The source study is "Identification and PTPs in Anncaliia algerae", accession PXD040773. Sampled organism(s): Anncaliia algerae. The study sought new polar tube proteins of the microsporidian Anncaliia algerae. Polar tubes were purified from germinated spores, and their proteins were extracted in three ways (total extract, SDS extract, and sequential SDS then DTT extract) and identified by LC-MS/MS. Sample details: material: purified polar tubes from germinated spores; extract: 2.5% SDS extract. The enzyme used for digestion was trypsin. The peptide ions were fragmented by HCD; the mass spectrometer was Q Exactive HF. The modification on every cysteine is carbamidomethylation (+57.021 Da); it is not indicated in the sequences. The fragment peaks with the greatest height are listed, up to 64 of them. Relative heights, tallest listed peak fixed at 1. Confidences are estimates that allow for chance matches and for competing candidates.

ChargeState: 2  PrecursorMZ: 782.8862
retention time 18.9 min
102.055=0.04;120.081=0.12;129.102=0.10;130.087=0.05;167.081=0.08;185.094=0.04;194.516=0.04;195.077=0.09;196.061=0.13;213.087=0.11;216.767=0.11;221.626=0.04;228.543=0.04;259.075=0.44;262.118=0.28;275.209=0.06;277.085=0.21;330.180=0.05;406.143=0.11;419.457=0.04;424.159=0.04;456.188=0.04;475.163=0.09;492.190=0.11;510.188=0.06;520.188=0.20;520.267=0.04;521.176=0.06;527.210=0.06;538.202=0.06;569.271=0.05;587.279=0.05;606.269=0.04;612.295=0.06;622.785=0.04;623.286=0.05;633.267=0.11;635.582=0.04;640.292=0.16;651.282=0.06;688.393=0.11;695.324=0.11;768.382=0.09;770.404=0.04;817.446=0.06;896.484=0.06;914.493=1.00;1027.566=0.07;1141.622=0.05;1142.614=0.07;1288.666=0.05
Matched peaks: y2 +KK (275.209) | y6 (688.393) | y7 +E (817.446) | y8 +P (914.493) | y9 +I (1027.566) | y10 +N (1141.622) | y11 +F (1288.666) | b2 +EM[Oxidation] (277.085) | b3 +F (424.159) | b4 +N (538.202) | b5 +I (651.282) | y1-H2O (129.102) | y1-NH3 (130.087) | y8-H2O (896.484) | b2-CH4SO (213.087) | b2-H2O (259.075) | b3-H2O (406.143) | b4-H2O (520.188) | b4-NH3 (521.176) | b5-CH4SO (587.279) | b5-H2O (633.267) | a1 (102.055) | a5 (623.286) | int(FN) (262.118) | int(PEGEN) (527.210) | int(PEGENI) (640.292) | imm(F) (120.081)
Best hit: EM[Oxidation]FNIPEGENIKK
Conf.: confident
Elemental formula: C68H109N17O23S
Intensity explained: 71%
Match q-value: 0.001
Protein's organism: Anncaliia algerae